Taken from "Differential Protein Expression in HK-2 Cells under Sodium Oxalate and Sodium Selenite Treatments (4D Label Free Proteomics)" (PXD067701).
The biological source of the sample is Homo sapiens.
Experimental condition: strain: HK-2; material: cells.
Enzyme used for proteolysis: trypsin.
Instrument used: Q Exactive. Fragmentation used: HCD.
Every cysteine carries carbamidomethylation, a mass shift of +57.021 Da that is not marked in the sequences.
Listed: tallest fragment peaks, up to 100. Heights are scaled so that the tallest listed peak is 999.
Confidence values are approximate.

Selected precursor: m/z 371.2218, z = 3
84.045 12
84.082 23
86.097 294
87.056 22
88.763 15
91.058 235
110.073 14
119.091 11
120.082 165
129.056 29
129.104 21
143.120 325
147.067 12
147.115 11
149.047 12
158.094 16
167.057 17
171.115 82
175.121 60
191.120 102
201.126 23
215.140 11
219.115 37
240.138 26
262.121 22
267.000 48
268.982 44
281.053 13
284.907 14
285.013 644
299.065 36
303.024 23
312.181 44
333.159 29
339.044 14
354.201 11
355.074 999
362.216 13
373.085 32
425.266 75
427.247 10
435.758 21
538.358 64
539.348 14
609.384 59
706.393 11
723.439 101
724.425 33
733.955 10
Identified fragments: 175.121 y1 +R; 312.181 y2 +H; 425.266 y3 +I; 538.358 y4 +L; 609.384 y5 +A; 723.439 y6 +N; 362.216 y6++; 435.758 y7++ +F; 171.115 b2 +GL; 158.094 y1-NH3; 706.393 y6-NH3; 427.247 y7-NH3++; 143.120 a2; 333.159 int(AFN); 86.097 L/I immonium; 87.056 N immonium; 110.073 H immonium; 120.082 F immonium
Candidates, best first:
  GLAFNALIHR - firm, 99%
Modifications: none
Elemental formula: C51H82N16O12
Theoretical neutral mass: 1110.6298 Da
Matched intensity: 36%
Precursor neutral mass: 1110.644 Da
Specificity: one end was not made by the enzyme
Residues whose order the peaks leave open: G1-L2